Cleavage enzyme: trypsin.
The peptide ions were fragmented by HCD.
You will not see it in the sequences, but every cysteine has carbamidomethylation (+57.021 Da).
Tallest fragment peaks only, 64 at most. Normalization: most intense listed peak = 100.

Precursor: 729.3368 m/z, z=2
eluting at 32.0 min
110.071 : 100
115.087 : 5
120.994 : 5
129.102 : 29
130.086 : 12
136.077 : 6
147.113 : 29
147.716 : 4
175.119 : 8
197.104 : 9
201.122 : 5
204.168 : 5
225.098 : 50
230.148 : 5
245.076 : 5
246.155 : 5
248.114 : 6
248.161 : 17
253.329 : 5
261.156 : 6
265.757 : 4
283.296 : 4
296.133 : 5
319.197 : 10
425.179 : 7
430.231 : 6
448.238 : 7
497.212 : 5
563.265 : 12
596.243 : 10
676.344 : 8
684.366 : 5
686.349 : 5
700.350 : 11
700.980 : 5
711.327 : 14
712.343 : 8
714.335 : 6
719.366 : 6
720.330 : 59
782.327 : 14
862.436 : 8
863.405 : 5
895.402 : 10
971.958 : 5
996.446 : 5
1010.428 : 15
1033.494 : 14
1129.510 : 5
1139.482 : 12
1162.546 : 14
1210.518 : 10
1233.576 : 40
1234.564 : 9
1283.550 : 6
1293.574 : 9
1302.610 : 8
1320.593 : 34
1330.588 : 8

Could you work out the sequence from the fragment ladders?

The precursor's neutral mass is 1456.659 Da, given m/z 729.3368 and charge 2+.

The y ladder begins at 19.018 (water plus a proton) and is read from the C-terminus:
y1 147.113: +128.095 = K
y2 248.161: +101.048 = T
y3 319.197: +71.036 = A
y4 448.238: +129.041 = E
y5 563.265: +115.027 = D
y6 676.344: +113.079 = L/I
y7 862.436: +186.092 = W
y9 1033.494: +171.058 = maybe G + N; order not shown
y10 1162.546: +129.052 = E
y11 1233.576: +71.030 = A
y12 1320.593: +87.017 = S
Delta mass, final y ion to intact peptide (MH+): 137.07 = H

b ladder, starting at 1.007 for a proton, read from the N-terminus:
b2 225.098: +224.091 = maybe H + S; order not shown
b3 296.133: +71.035 = A
b4 425.179: +129.046 = E
b6 596.243: +171.064 = maybe G + N; order not shown
b7 782.327: +186.084 = W
b8 895.402: +113.075 = L/I
b9 1010.428: +115.026 = D
b10 1139.482: +129.054 = E
b11 1210.518: +71.036 = A
MH+ less water exceeds the last b ion by 229.14, corresponding to maybe K + T; order not shown

The steps fix HSAE(171.064 Da)WLDEATK, where a mass stands for residues that they leave open. L is written for L/I.

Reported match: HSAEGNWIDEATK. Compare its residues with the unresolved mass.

171.064 = GN (calculated 171.064)
Calculated mass 1456.658 Da; observed 1456.659 Da.

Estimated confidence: high
Peak identities:
147.113: y1 +K
248.161: y2 +T
319.197: y3 +A
448.238: y4 +E
563.265: y5 +D
676.344: y6 +I
862.436: y7 +W
1033.494: y9 +GN
1162.546: y10 +E
1233.576: y11 +A
1320.593: y12 +S
225.098: b2 +HS
296.133: b3 +A
425.179: b4 +E
596.243: b6 +GN
782.327: b7 +W
895.402: b8 +I
1010.428: b9 +D
1139.482: b10 +E
1210.518: b11 +A
129.102: y1-H2O
130.086: y1-NH3
230.148: y2-H2O
430.231: y4-H2O
1302.610: y12-H2O
497.212: b9-NH3²⁺
1293.574: b12-H2O
197.104: a2
720.330: parent-H2O²⁺
245.076: int(DE)
110.071: immonium H